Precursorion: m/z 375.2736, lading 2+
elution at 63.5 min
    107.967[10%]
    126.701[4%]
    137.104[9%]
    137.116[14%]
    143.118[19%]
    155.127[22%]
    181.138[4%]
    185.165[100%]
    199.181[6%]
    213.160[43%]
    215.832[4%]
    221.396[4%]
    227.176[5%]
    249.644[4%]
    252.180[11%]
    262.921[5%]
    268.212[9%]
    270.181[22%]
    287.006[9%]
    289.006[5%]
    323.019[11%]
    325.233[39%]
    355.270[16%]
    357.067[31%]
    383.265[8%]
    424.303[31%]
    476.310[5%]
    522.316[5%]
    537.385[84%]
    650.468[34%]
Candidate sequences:
1. VLLVGLK(+8.01), probability 0.99
Calculated monoisotopic mass: 748.5302 Da
Error: +3.2 ppm
Matched intensity: 73%
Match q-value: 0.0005
Protein match: SUMO-activating enzyme subunit 1 (SAE1, Q9UBE0)
Location: 39-45
Annotated peaks: 137.116 (y1-H2O+) | 155.127 (y1+) | 185.165 (a2+) | 199.181 (internal-LL-CO) | 213.160 (b2+) | 227.176 (internal-LL) | 268.212 (y2+) | 270.181 (internal-LVG) | 325.233 (y3+) | 383.265 (internal-LLVG) | 424.303 (y4+) | 537.385 (y5+) | 650.468 (y6+)

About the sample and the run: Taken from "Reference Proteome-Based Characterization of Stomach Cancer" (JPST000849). The sample is from Homo sapiens. Sample conditions: strain: MKN-45; material: cells; health: stomach cancer; fraction: fraction 7. Enzymatic digestion was performed using trypsin. The peptide ions were fragmented by HCD; the mass spectrometer was Q Exactive.